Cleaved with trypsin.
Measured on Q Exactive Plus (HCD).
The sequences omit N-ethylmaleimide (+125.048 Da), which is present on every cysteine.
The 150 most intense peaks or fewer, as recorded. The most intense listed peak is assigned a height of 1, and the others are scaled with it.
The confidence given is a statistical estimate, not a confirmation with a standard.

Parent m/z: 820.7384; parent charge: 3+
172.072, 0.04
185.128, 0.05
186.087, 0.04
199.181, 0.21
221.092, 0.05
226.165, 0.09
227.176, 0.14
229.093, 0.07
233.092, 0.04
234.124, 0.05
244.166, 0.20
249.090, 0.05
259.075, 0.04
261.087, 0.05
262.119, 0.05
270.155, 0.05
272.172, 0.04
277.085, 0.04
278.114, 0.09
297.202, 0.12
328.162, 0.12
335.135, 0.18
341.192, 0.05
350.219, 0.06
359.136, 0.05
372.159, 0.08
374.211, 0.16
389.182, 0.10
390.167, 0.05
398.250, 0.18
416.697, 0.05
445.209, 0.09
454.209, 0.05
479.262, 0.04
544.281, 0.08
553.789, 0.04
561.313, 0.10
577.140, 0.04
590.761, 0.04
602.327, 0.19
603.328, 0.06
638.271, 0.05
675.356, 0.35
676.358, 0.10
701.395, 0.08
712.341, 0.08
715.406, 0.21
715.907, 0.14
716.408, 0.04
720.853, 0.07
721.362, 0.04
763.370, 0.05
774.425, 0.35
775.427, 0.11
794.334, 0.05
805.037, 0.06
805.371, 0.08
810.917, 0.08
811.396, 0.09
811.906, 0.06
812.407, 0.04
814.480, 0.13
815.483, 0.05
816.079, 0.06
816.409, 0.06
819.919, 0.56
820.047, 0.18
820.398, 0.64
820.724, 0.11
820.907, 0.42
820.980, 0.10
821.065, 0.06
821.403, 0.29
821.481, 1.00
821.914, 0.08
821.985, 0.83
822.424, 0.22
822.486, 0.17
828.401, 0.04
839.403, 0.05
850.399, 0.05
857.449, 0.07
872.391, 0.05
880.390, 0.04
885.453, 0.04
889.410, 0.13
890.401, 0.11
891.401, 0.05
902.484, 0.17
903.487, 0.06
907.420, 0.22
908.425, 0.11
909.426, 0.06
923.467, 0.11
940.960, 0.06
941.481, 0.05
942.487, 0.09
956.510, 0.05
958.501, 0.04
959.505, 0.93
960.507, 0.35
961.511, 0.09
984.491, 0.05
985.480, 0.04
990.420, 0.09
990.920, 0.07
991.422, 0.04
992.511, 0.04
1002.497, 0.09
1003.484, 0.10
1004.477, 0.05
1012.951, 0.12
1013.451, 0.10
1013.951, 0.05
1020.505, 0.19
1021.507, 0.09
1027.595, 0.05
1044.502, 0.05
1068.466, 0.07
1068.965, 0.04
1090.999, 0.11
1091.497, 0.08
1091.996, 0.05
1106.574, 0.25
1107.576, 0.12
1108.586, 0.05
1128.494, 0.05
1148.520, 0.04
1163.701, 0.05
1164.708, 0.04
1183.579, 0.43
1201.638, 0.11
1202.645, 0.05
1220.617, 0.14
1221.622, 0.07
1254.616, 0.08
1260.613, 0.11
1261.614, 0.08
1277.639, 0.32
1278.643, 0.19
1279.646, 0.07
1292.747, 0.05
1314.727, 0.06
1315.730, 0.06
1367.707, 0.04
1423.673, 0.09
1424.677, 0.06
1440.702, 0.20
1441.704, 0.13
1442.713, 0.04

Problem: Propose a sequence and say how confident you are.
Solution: IIM[+15.9949]TSSNSGIYGNFGQVNYTAAK[+8.0142] (high)

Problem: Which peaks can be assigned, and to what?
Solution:
- 172.072: int. GN
- 186.087: int. GQ
- 199.181: a2
- 221.092: int. YG
- 226.165: y2
- 227.176: b2
- 234.124: int. NF-CO
- 249.090: int. M[+15.9949]T
- 262.119: int. NF
- 278.114: int. NY
- 297.202: y3
- 335.135: int. YGN
- 374.211: b3
- 398.250: y4
- 544.281: b5-H2O
- 553.789: y10^2
- 561.313: y5
- 675.356: y6
- 676.358: y6+i
- 712.341: y13-NH3^2
- 720.853: y13^2
- 763.370: b7
- 774.425: y7
- 775.427: y7+i
- 850.399: b8
- 885.453: y8-NH3
- 889.410: b9-H2O
- 890.401: b9-NH3
- 891.401: b9-NH3+i
- 902.484: y8
- 903.487: y8+i
- 907.420: b9
- 908.425: b9+i
- 909.426: b9+2i
- 940.960: y18-H2O^2
- 942.487: y9-NH3
- 956.510: b10-CH4SO
- 959.505: y9
- 960.507: y9+i
- 961.511: y9+2i
- 992.511: a10
- 1002.497: b10-H2O
- 1003.484: b10-NH3
- 1020.505: b10
- 1021.507: b10+i
- 1106.574: y10
- 1107.576: y10+i
- 1108.586: y10+2i
- 1220.617: y11
- 1221.622: y11+i
- 1260.613: y12-NH3
- 1261.614: y12-NH3+i
- 1277.639: y12
- 1278.643: y12+i
- 1279.646: y12+2i
- 1423.673: y13-NH3
- 1424.677: y13-NH3+i
- 1440.702: y13
- 1441.704: y13+i
- 1442.713: y13+2i

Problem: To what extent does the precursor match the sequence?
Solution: m/z (calc) = 820.7367; error = +2.1 ppm.